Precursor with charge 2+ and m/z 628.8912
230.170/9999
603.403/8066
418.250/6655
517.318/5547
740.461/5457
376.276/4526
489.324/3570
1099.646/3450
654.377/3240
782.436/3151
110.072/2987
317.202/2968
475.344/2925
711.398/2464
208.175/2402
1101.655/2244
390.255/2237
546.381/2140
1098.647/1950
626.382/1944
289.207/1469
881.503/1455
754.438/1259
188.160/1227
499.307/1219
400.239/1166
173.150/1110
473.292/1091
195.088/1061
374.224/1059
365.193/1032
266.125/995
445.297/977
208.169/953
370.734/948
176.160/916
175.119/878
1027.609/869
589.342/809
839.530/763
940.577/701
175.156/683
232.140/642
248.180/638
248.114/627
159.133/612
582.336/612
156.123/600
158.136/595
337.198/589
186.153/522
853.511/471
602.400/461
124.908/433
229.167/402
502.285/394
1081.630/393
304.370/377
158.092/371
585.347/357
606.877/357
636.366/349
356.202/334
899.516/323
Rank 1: [+229.1629]-STVHGAVK[+229.1629], probability 0.99
Chemical formula: C50[13C]8H99N13[15N]2O15 | Theoretical neutral mass: 1255.7654 Da | Precursor mass error: +1.9 ppm | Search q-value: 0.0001 | From protein: Wolframin (WFS1, O76024) | Location: 869-876 | Residues whose order the peaks leave open: none
Ions assigned: 110.072 (imm. H) | 195.088 (HG internal) | 230.170 (intact tag) | 266.125 (HGA internal) | 289.207 (a1) | 317.202 (b1) | 356.202 (b5^2+) | 365.193 (VHGA internal) | 370.734 (y5^2+) | 376.276 (y1) | 390.255 (a2) | 400.239 (b2-H2O) | 418.250 (b2) | 475.344 (y2) | 489.324 (a3) | 499.307 (b3-H2O) | 517.318 (b3) | 546.381 (y3) | 603.403 (y4) | 626.382 (a4) | 636.366 (b4-H2O) | 654.377 (b4) | 711.398 (b5) | 740.461 (y5) | 754.438 (a6) | 782.436 (b6) | 839.530 (y6) | 853.511 (a7) | 881.503 (b7) | 940.577 (y7)

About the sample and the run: Organism: Homo sapiens. Sample details: run type: fraction series; material: cells; fraction: 8. The protease used was trypsin. Precursors were fragmented using HCD; instrument: Q Exactive HF.